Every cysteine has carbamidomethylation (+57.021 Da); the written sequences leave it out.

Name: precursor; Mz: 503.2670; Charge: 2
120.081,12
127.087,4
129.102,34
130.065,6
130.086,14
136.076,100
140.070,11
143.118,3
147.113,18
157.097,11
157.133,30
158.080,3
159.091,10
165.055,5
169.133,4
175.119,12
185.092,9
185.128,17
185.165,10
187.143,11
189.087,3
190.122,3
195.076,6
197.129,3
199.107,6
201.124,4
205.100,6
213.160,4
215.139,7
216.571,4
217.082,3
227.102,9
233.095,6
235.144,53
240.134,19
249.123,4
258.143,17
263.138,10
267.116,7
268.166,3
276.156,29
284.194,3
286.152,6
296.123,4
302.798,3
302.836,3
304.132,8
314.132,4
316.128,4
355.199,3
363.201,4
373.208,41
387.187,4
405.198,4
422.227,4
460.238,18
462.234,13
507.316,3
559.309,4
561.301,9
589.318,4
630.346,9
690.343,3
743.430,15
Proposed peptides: {"ALTMALEKE": "80%", "ETTIVWEK": "15%"}
Another sequence also explains some of the peaks.
Ions assigned (first sequence):
276.156,y2
405.198,y3
589.318,y5
185.128,b2
258.143,y2-18
387.187,y3-18
268.166,b3-18
157.133,a2
Likely co-fragmented peptide: YVLAVSPEK, charge 2, m/z 503.28; its peaks: y1 147.113, b2 263.138, y3 373.208, y4 460.238, y5 559.309, y6 630.346, y7 743.430

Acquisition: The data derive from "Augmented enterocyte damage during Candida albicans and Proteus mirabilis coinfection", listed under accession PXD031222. Species listed for the study: Candida albicans and Proteus mirabilis HI4320. The digest was prepared with trypsin. The data come from Q Exactive HF.